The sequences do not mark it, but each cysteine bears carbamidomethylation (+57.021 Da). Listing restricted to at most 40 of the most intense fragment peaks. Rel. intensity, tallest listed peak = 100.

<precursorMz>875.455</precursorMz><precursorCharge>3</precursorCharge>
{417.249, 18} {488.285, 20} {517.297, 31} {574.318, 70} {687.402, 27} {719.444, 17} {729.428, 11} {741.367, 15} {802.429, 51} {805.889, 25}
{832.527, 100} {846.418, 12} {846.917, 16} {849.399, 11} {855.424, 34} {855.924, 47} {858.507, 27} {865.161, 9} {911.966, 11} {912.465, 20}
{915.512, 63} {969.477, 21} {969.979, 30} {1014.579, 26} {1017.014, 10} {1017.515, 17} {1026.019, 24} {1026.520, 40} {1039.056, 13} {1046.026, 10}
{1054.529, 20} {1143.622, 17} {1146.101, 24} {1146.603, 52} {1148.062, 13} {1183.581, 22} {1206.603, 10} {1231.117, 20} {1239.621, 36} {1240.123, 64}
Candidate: WFSQGSRPFIFQEVIDLGGEAIK 99%
Calculated mass: 2623.3435 Da | Explained intensity: 77% | Cleavages seen: 11 of 22 | Neutral mass: 2623.343 Da | Order taken from the database: W1-F2, S3-R7, P8-I10, F11-Q12, G19-I22
Annotation: 517.297 [y5+]; 574.318 [y6+]; 687.402 [y7+]; 741.367 [b12++]; 802.429 [y8+]; 805.889 [b13++]; 846.418 [b14-H2O++]; 846.917 [b14-NH3++]; 849.399 [b7+]; 855.424 [b14++]; 855.924 [b14++ 13C]; 911.966 [b15++]; 912.465 [b15++ 13C]; 915.512 [y9+]; 969.477 [b16++]; 969.979 [b16++ 13C]; 1014.579 [y10+]; 1017.014 [b17-H2O++]; 1017.515 [b17-NH3++]; 1026.019 [b17++]; 1026.520 [b17++ 13C]; 1046.026 [b18-NH3++]; 1054.529 [b18++]; 1143.622 [y11+]; 1146.101 [y21++]; 1146.603 [y21++ 13C]; 1206.603 [b10+]; 1231.117 [b22-NH3++]; 1239.621 [b22++]; 1240.123 [b22++ 13C]

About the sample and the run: The sample was prepared from Mus musculus. Recorded for this sample: genotype: humanized sickle cell disease (Townes); material: urinary exosomes. Digestion: trypsin. For these measurements the instrument was LTQ Orbitrap and fragmentation was done by CID.